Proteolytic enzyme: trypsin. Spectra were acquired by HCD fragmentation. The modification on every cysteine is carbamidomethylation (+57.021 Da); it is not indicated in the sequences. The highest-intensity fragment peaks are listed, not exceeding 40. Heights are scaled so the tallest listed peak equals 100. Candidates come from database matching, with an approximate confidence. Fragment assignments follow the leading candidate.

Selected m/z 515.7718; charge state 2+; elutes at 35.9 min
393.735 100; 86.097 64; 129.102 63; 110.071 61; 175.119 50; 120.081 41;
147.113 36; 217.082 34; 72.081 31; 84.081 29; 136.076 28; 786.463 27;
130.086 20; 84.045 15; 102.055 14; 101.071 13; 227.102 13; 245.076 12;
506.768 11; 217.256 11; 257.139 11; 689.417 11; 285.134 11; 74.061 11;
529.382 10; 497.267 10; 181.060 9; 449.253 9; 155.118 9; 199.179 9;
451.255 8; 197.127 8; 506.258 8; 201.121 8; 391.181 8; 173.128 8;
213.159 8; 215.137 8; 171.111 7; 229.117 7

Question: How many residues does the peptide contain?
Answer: The peptide has 8 residues.

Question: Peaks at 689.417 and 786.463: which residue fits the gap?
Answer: Gap of 97.046 observed, consistent with residue mass 97.053 for proline (P).

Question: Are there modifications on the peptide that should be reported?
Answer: The answer is no.

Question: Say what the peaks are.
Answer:
175.12,y1
529.38,y4
689.42,y5
786.46,y6
393.74,y6^2+
245.08,b2
449.25,y7-H2O^2+
217.08,a2
506.77,precursor-H2O^2+
84.05,imm E-H2O
84.08,imm K-NH3
86.10,imm L/I
102.06,imm E

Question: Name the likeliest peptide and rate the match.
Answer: DEPCLLKR, very likely

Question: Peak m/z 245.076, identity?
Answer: m/z 245.076 is due to b2, that is, the first 2 residues (DE), charge 1+.

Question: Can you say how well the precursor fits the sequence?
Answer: That is an error of +1.3 ppm, since the calculated m/z is 515.7711.

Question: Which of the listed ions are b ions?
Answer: b2.

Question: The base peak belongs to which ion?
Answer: Peak m/z 393.735 -> y6^2+: the last 6 residues (PCLLKR), charge 2+.